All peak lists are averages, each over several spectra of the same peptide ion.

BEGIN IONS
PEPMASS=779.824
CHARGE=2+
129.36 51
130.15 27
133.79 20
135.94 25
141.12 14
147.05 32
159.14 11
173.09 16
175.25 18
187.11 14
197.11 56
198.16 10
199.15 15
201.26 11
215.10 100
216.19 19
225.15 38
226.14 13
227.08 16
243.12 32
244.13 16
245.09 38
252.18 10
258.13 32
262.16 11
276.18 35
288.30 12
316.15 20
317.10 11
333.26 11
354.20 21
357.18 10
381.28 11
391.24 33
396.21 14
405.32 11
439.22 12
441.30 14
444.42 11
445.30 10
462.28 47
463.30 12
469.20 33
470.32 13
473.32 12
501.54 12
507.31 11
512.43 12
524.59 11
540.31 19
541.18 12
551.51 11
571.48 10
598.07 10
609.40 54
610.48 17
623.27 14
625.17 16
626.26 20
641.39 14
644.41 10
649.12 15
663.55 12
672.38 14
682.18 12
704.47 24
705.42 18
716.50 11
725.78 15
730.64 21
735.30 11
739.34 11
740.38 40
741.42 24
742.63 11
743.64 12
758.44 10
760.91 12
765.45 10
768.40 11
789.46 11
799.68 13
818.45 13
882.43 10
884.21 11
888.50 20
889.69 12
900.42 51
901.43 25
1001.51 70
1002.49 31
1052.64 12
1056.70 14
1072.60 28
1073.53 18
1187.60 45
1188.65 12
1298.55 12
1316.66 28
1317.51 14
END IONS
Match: ELEDATC[Carbamidomethyl]MFADEK - 99%
Elemental formula: C64H99N15O26S2
Calculated mass: 1557.6327 Da
Intensity explained: 45%
Cleavages seen: 11 of 12
Stretches of unproven order: E1-L2
Explained peaks: 215.10 -> a2, 1001.51 -> y8, 609.40 -> y5, 900.42 -> y7, 462.28 -> y4, 1187.60 -> y10, 740.38 -> y6, 225.15 -> b2-H2O, 276.18 -> y2, 391.24 -> y3, 469.20 -> b4-H2O, 243.12 -> b2, 147.05 -> y1, 1002.49 -> y8 isotope, 1316.66 -> y11, 1072.60 -> y9, 901.43 -> y7 isotope, 741.42 -> y6 isotope, 354.20 -> b3-H2O, 540.31 -> b5-H2O, 1073.53 -> y9 isotope, 610.48 -> y5 isotope, 1317.51 -> y11 isotope, 641.39 -> b6-H2O, 470.32 -> b4-H2O isotope, 463.30 -> y4 isotope, 1188.65 -> y10 isotope, 1298.55 -> y11-H2O, 882.43 -> y7-H2O

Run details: The material is from Zea mays. Fragmentation used: HCD. Low-resolution MS/MS; allow 0.5 m/z on fragment masses.